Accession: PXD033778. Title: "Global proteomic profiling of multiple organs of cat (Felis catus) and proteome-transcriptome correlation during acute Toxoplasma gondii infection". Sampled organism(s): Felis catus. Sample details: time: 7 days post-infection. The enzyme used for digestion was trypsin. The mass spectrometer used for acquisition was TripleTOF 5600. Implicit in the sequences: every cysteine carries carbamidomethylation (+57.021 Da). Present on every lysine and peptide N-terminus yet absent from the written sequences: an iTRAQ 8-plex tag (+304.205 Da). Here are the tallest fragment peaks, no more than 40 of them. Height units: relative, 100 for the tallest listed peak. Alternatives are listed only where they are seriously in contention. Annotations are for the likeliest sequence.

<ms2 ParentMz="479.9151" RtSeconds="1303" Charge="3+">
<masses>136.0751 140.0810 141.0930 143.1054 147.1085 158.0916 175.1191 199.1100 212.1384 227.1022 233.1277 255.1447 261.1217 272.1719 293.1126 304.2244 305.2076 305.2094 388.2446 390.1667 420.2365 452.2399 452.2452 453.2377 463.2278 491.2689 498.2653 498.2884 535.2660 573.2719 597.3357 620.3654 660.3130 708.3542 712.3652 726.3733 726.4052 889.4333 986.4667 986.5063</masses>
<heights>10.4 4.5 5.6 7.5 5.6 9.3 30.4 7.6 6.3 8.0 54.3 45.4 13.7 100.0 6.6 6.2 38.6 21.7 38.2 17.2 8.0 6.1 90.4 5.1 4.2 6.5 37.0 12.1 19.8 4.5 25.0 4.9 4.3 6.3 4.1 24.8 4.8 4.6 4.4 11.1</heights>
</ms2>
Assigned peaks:
  175.1191 y1 +R
  272.1719 y2 +P
  498.2653 y4 +PE
  597.3357 y5 +V
  726.3733 y6 +E
  889.4333 y7 +Y
  986.5063 y8 +P
  452.2452 b1 +M(ox)
  712.3652 b3 +PY
  158.0916 y1-17
  255.1447 y2-17
  708.3542 y6-18
  227.1022 internal PE
  233.1277 internal PY-28
  261.1217 internal PY
  293.1126 internal YE
  390.1667 internal PYE
  136.0751 Y immonium
Ranked matches:
  M(ox)PYEVPEPR: 99%
Mods: oxidation on M1; Molecular formula: C57[13C]7H100N15[15N]O19S; Theoretical neutral mass: 1436.7277 Da; Error: -2.9 ppm; Intensity explained: 69%; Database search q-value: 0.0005; Protein: Titin (TTN, A0ABI8A553); Protein positions: 34113-34121; Protein's organism: Felis catus; Measured neutral mass: 1436.723 Da; Order taken from the database: P6-E7